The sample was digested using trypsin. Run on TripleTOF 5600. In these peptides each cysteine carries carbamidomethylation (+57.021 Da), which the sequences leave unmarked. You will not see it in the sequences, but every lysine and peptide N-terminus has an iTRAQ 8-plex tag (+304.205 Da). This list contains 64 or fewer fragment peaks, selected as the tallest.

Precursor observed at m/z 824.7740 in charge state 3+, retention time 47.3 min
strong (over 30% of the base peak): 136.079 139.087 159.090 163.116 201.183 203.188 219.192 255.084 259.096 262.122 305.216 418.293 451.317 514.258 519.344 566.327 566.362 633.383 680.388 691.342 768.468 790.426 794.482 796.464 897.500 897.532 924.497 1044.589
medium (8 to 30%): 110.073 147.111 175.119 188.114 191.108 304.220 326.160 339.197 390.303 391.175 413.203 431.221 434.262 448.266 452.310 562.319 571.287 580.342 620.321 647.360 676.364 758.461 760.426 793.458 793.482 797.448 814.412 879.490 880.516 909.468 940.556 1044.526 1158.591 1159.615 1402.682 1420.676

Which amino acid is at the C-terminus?
K, lysine.

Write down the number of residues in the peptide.
15 amino acid residues.

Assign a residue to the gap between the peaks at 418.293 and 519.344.
The peaks are 101.051 apart, matching threonine (T) with residue mass 101.048.

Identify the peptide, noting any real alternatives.
LTNYTFNFDQMLNDK, near certain

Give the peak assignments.
390.303 is a1, 418.293 is b1, 451.317 is y1, 519.344 is b2, 633.383 is b3, 680.388 is y3, 793.482 is y4, 796.464 is b4, 879.490 is b5-H2O, 897.500 is b5, 924.497 is y5, 1158.591 is b7, 1402.682 is b9-H2O

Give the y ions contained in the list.
y1, y3, y4 and y5.

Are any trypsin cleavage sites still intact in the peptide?
The peptide contains none.

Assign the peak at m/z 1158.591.
The signal at m/z 1158.591 is annotated b7: the first 7 residues (LTNYTFN), charge 1+.

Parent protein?
arginine--tRNA ligase (Ahy_B07g087421, A0A444YC37), residues 511 to 525.